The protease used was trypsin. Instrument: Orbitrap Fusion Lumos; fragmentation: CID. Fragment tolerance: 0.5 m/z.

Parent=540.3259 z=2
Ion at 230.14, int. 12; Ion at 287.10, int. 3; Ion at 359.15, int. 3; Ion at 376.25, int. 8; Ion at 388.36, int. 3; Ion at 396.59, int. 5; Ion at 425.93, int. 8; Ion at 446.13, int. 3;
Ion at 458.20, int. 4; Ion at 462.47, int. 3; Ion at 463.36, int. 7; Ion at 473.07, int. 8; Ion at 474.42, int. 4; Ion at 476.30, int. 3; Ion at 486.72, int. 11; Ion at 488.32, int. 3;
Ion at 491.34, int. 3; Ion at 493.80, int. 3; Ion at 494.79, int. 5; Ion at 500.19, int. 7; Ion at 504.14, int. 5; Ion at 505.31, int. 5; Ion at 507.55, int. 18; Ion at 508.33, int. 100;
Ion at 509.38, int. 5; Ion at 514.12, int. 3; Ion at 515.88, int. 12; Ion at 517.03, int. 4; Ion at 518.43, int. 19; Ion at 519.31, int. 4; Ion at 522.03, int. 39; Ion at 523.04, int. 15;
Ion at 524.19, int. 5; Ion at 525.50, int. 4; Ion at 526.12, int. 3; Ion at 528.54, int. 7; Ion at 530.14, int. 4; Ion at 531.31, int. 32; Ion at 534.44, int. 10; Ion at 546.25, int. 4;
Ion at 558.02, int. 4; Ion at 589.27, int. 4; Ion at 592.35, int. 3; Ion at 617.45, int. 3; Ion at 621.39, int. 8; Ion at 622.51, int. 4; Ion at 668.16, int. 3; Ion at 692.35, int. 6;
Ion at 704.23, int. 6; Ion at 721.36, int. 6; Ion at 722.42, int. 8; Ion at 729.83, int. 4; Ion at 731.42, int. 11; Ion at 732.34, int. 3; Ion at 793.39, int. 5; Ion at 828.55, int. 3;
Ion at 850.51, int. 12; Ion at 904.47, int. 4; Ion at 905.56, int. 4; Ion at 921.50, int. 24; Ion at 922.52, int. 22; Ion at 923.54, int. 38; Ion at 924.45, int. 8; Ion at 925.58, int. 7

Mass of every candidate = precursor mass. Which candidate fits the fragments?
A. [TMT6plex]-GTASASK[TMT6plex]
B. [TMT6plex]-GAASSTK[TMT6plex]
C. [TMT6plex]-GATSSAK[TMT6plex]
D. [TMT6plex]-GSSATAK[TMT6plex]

It is A, [TMT6plex]-GTASASK[TMT6plex]. In terms of matched b and y ions, the counts are 11 for A, 6 for B, 8 for C and 4 for D.

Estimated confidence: confident
Assigned peaks:
y1 376.25
y2 463.36
y3 534.44
y4 621.39
y5 692.35
y6 793.39
b1 287.10
b2 388.36
b4 546.25
b5 617.45
a4 518.43
precursor-H2O++ 531.31
y4 isotope 622.51